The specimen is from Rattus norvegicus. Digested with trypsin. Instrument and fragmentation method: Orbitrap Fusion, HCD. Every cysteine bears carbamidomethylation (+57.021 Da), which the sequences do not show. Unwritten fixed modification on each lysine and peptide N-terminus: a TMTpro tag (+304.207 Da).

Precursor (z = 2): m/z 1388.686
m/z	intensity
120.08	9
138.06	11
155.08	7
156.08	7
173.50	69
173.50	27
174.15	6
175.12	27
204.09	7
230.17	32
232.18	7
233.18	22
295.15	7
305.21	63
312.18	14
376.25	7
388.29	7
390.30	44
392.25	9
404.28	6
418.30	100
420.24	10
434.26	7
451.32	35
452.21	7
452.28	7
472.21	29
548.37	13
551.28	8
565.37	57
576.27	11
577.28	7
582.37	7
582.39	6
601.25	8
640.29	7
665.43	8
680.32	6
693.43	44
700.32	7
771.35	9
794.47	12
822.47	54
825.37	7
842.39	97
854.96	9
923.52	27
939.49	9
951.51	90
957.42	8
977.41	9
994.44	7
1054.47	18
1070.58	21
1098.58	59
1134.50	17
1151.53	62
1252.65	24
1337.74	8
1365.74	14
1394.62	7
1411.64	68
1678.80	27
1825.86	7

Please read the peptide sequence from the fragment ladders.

Precursor m/z = 1388.686, charge = 2+, neutral mass = 2775.357 Da.

The y-ion series, read from the C-terminus, with a start of 19.018 (water plus a proton):
y1 175.12: +156.10 = R
y2 312.18: +137.06 = H
y3 472.21: +160.03 = C(+57.02)
y4 601.25: +129.04 = E
y5 700.32: +99.07 = V
y6 771.35: +71.03 = A
y7 842.39: +71.04 = A
y8 957.42: +115.03 = D
y9 1054.47: +97.05 = P
y10 1151.53: +97.06 = P
y12 1411.64: +260.11 = a gap that may be L/I + M(+15.99), or P + Y (this step gives no order)
y ion 1678.80: +267.16 = an unresolved gap
y ion 1825.86: +147.06 = F
From the last y ion to the whole peptide (MH+): 950.50 = an unresolved gap

Reading from the N-terminal end, the b series starts at a proton (1.007):
b1 418.30: +417.29 = L/I with the terminal +304.21
b2 565.37: +147.07 = F
b3 693.43: +128.06 = Q
b4 822.47: +129.04 = E
b5 951.51: +129.04 = E
b6 1098.58: +147.07 = F
b8 1252.65: +154.07 = a gap that may be G + P (this step gives no order)
b9 1365.74: +113.09 = L/I

Combined: LFQEEF{154.07}L{260.11}PPDAAVECHR. These steps give only the mass of each gap. Mass does not tell L from I, so L stands for either.

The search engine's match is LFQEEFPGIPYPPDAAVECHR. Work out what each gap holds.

154.07: PG, 154.074 by calculation
260.11: PY, 260.116 by calculation
Whole peptide: calculated 2775.365 Da, measured 2775.357.

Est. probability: 99%
Marked peaks: 120.08 imm F | 155.08 internal PG | 175.12 y1 | 295.15 y2-NH3 | 305.21 cleaved tag | 312.18 y2 | 390.30 a1 | 418.30 b1 | 452.21 internal PPDAA | 472.21 y3 | 551.28 internal PPDAAV | 565.37 b2 | 576.27 y10 2+ | 601.25 y4 | 665.43 a3 | 693.43 b3 | 700.32 y5 | 771.35 y6 | 794.47 a4 | 822.47 b4 | 825.37 y7-NH3 | 842.39 y7 | 923.52 a5 | 951.51 b5 | 957.42 y8 | 1054.47 y9 | 1070.58 a6 | 1098.58 b6 | 1134.50 y10-NH3 | 1151.53 y10 | 1252.65 b8 | 1337.74 a9 | 1365.74 b9 | 1394.62 y12-NH3 | 1411.64 y12 | 1678.80 y15 | 1825.86 y16